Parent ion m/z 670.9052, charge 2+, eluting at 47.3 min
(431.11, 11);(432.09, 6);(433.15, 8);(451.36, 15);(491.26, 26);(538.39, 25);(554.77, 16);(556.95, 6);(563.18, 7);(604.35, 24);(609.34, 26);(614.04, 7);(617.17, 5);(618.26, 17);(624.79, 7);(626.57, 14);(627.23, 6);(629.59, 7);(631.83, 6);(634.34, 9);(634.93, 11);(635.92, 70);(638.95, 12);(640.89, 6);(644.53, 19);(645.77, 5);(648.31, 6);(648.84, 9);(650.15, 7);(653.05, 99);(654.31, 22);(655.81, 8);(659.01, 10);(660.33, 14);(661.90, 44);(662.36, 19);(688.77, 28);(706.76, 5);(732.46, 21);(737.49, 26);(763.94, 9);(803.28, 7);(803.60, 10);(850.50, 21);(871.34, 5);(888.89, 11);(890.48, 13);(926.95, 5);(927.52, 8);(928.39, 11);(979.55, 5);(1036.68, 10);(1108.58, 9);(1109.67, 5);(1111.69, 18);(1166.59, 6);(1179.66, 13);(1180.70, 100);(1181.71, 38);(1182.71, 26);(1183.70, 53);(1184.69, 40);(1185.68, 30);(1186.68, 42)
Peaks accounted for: 451.36 = y1, 538.39 = y2, 609.34 = y3, 737.49 = y4, 850.50 = y5, 979.55 = y6, 491.26 = b2, 604.35 = b3, 732.46 = b4, 803.60 = b5, 890.48 = b6, 661.90 = p-H2O^2+
Potential peptides:
1) [TMTpro]-GEIQASK[TMTpro], very strong
PTMs: a TMTpro tag on the N-terminus and a TMTpro tag on K7
Calculated monoisotopic mass: 1339.7957 Da
Error: +0.1 ppm
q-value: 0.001
From protein: Sugar ABC transporter, sugar-binding protein (KY5_1999c, A0A291Q6B2)
Species: Streptomyces formicae
Observed mass: 1339.796 Da
Specificity: one end was not made by the enzyme

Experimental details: Species of origin: Streptomyces formicae. Sample details: material: whole-cell biomass; medium: SFM agar; time: 5 days growth. The digest was prepared with trypsin. Spectra from Orbitrap Eclipse, fragmentation method CID. Fragment tolerance: 0.5 m/z.